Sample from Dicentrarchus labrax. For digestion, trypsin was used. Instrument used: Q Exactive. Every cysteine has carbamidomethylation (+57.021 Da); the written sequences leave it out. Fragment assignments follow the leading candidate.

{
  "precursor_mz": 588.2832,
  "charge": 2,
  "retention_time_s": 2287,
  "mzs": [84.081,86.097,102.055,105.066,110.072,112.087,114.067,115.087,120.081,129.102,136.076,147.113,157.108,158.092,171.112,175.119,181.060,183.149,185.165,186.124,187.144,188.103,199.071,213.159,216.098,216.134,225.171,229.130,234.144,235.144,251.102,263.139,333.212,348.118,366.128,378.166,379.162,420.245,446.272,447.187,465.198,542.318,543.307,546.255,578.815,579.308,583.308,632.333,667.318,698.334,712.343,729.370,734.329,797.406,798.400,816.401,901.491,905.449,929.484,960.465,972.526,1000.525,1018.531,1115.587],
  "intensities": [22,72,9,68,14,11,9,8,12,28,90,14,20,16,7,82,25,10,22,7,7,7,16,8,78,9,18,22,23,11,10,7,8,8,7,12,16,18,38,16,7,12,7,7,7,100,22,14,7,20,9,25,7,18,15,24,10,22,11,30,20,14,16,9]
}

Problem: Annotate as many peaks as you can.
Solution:
m/z 136.076: immonium Y
m/z 216.098: b2+
m/z 960.465: y8+
m/z 129.102: y1-H2O+
m/z 234.144: y2+
m/z 84.081: immonium K-NH3
m/z 583.308: y5+
m/z 698.334: y6+
m/z 797.406: y7+
m/z 420.245: y4+
m/z 379.162: b3+
m/z 199.071: b2-NH3+
m/z 147.113: y1+
m/z 378.166: YVD internal
m/z 216.134: y2-H2O+
m/z 333.212: y3+
m/z 348.118: DYS-H2O internal
m/z 465.198: VDYS internal
m/z 366.128: DYS internal
m/z 188.103: a2+

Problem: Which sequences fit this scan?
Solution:
#1 SQYVDYSVSK 0.99
Probably mixed in: RICLGESLAR [z=2] - y1+ 175.119, y4+ 446.272, b4+ 543.307, y6+ 632.333, b6+ 729.370, b7+ 816.401, y8+ 905.449, b8+ 929.484, b9+ 1000.525, y9+ 1018.531